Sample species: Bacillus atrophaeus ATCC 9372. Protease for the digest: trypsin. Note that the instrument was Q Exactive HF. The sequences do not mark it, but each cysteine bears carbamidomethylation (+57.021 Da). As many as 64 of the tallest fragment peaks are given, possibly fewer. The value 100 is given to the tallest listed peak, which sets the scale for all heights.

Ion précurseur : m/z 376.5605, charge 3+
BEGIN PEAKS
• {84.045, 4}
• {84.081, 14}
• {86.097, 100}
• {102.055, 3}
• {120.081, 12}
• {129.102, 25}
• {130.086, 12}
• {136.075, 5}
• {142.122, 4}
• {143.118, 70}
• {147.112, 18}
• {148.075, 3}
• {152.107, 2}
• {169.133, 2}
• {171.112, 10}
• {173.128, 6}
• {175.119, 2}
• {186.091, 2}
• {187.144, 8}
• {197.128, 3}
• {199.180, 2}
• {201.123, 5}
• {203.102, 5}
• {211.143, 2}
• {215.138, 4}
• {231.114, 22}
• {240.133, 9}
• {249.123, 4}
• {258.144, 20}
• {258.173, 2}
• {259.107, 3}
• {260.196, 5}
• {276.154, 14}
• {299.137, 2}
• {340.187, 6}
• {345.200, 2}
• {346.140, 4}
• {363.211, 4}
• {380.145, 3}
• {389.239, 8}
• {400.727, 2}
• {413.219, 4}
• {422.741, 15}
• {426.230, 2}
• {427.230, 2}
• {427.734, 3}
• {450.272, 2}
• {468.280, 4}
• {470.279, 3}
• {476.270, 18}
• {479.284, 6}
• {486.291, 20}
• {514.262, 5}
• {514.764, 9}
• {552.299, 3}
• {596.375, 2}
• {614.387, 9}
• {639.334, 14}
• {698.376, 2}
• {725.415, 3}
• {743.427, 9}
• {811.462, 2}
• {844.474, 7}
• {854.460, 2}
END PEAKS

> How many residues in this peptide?
Residue count: 10.

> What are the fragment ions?
| m/z | ion |
|---|---|
| 147.112 | y1+ |
| 276.154 | y2+ |
| 389.239 | y3+ |
| 486.291 | y4+ |
| 614.387 | y5+ |
| 743.427 | y6+ |
| 844.474 | y7+ |
| 422.741 | y7++ |
| 479.284 | y8++ |
| 171.112 | b2+ |
| 129.102 | y1-H2O+ |
| 130.086 | y1-NH3+ |
| 258.144 | y2-H2O+ |
| 468.280 | y4-H2O+ |
| 596.375 | y5-H2O+ |
| 725.415 | y6-H2O+ |
| 363.211 | y6-H2O++ |
| 470.279 | y8-H2O++ |
| 143.118 | a2+ |
| 187.144 | LT-CO internal |
| 197.128 | LT-H2O internal |
| 211.143 | PL internal |
| 215.138 | LT internal |
| 340.187 | PLE internal |
| 84.045 | imm(E-H2O) |
| 84.081 | imm(K-NH3) |
| 86.097 | imm(L/I) |
| 102.055 | imm(E) |

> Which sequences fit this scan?
GLLTEKPLEK
Confidence: 0.99
Other possibilities: none

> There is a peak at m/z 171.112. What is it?
m/z 171.112 corresponds to b2+, i.e. the first 2 residues (GL), charge 1+.

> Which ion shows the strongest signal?
m/z 86.097 is imm(L/I): the immonium ion of leucine or isoleucine.

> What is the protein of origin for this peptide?
NADPH-dependent aldo-keto reductase (BATR1942_10100, A0ABM5LYE0), residues 202 to 211.

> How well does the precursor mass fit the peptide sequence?
Error -0.1 ppm vs. calculated m/z 376.5605.